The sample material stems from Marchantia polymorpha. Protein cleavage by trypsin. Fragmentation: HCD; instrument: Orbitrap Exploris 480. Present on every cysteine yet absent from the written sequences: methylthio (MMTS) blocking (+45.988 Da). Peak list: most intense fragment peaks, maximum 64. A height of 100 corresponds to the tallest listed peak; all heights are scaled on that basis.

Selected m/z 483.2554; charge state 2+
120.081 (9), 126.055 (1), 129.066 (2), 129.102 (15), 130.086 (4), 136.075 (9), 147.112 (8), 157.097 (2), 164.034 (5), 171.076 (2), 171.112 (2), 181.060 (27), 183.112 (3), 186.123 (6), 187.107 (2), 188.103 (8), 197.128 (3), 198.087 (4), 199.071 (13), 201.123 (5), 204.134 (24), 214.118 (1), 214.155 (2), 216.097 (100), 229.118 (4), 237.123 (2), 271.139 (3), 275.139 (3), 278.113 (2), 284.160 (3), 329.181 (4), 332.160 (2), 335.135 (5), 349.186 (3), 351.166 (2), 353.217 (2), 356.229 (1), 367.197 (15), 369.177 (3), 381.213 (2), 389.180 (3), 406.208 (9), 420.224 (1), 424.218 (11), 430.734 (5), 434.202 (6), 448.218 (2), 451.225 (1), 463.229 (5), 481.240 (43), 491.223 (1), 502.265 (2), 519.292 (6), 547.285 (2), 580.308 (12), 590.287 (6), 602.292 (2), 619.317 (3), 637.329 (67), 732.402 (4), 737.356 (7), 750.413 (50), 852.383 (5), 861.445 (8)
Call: SQIGVGGYGK
Confidence: 0.99
Modified residues: none | Chemical formula: C42H68N12O14 | Precursor error: -1.6 ppm | Explained intensity: 75% | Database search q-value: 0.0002 | From protein: non-specific serine/threonine protein kinase (AXG93_1626s1030, A0A176WAC8) | Protein's organism: Marchantia polymorpha | Observed mass: 964.496 Da | Specificity: one end was not made by the enzyme | Order not shown by the fragments: S1-Q2
What each peak is: 129.102 y1-H2O; 130.086 y1-NH3; 136.075 immonium Y; 147.112 y1; 157.097 int(GV); 171.112 int(IG); 186.123 y2-H2O; 187.107 y2-NH3; 188.103 a2; 198.087 b2-H2O; 199.071 b2-NH3; 204.134 y2; 214.118 int(GVG); 216.097 b2; 271.139 int(GVGG); 278.113 int(GGY); 329.181 b3; 335.135 int(GGYG); 349.186 y3-H2O; 367.197 y3; 369.177 b4-NH3; 406.208 y4-H2O; 424.218 y4; 481.240 y5; 580.308 y6; 637.329 y7; 750.413 y8; 861.445 y9-NH3